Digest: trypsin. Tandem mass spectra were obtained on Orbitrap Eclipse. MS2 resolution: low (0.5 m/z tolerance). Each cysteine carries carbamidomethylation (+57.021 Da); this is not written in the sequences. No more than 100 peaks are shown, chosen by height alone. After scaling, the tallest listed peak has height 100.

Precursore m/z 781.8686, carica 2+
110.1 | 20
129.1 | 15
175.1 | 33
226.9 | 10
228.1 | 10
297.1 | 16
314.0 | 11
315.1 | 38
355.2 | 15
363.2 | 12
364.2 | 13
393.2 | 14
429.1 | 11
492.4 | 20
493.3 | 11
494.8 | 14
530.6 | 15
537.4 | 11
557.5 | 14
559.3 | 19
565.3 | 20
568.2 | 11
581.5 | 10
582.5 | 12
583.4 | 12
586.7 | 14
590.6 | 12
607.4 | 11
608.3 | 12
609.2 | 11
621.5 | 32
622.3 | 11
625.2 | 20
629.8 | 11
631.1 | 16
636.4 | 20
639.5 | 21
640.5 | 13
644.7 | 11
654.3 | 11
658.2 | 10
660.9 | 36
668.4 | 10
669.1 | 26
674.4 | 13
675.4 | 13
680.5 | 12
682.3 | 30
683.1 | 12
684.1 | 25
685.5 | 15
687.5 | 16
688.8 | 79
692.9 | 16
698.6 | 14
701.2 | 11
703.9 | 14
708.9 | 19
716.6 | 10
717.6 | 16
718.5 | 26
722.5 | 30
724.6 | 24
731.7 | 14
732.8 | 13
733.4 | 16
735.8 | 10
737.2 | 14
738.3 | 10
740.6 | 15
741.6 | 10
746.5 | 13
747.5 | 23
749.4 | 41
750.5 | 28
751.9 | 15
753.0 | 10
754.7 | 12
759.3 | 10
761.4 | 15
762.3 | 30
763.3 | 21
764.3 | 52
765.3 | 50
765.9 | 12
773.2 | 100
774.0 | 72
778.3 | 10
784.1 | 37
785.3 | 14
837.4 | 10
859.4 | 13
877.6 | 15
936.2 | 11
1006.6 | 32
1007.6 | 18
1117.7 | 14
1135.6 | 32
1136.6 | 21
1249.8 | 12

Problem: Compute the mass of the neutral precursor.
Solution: 1561.723 Da, where the mass equals 2 times (m/z − 1.00728).

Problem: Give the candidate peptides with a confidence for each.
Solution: EANLEEQKEESTR 0.99

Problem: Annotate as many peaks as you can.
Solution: 175.1 y1; 297.1 b3-H2O; 315.1 b3; 363.2 y3; 492.4 y4; 557.5 b5; 621.5 y5; 622.3 y5 13C; 717.6 y12^2; 749.4 y6; 773.2 prec-H2O^2; 877.6 y7; 1006.6 y8; 1007.6 y8 13C; 1135.6 y9; 1136.6 y9 13C